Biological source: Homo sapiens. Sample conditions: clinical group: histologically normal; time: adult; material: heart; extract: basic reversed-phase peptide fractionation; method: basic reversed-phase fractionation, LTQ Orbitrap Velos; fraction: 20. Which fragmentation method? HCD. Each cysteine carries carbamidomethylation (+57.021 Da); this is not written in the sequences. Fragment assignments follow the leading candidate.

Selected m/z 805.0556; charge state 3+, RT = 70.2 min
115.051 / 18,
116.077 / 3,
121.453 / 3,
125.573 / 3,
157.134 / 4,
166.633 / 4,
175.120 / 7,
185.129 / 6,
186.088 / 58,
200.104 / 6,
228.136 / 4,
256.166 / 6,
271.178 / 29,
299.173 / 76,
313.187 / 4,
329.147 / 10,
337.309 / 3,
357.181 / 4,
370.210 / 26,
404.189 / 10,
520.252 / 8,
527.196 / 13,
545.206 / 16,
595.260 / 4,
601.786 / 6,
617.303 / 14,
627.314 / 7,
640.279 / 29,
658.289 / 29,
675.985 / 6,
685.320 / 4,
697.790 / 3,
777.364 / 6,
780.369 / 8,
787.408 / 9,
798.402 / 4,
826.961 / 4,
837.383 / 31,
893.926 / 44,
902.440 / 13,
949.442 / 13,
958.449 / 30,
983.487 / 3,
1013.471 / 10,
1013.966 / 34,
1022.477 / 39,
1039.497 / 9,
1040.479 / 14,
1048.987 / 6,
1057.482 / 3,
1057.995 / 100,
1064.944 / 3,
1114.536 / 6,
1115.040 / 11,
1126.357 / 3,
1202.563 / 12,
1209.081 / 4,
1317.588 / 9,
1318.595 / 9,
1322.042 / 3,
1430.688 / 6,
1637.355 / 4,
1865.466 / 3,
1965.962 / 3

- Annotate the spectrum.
  175.120 is y1 +R; 404.189 is y3 +ND; 617.303 is y5 +NV; 787.408 is y7 +AV; 902.440 is y8 +D; 1039.497 is y9 +H; 520.252 is y9++; 1202.563 is y10 +Y; 601.786 is y10++; 1317.588 is y11 +D; 780.369 is y13++ +EL; 837.383 is y14++ +N; 893.926 is y15++ +L; 958.449 is y16++ +E; 1022.477 is y17++ +Q; 1057.995 is y18++ +A; 1114.536 is y19++ +I; 115.051 is b1 +[Carbamyl]-A; 186.088 is b2 +A; 299.173 is b3 +I; 370.210 is b4 +A; 627.314 is b6 +QE; 983.487 is b9 +LNE; 949.442 is y16-H2O++; 1013.471 is y17-H2O++; 1013.966 is y17-NH3++; 1048.987 is y18-H2O++; 271.178 is a3; 157.134 is AI-CO internal; 185.129 is AI internal; 200.104 is AQ internal; 228.136 is LN internal; 256.166 is AIA internal; 313.187 is IAQ internal; 329.147 is AQE internal; 357.181 is ELN internal; 1115.040 is y19++ iso1; 1318.595 is y11 iso1

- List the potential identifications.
  [Carbamyl]-AAIAQELNELDYHDAVNVNDR
Chance of being right: 0.99

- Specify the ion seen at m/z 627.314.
  For m/z 627.314, the assignment is b6: the first 6 residues (AAIAQE), charge 1+.

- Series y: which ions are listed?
  y1, y3, y5, y7, y8, y9, y10, y11, y13, y14, y15, y16, y17, y18 and y19.

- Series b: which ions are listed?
  b1, b2, b3, b4, b6 and b9.

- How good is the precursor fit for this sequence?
  Error in ppm: +6.0 (calculated m/z 805.0508).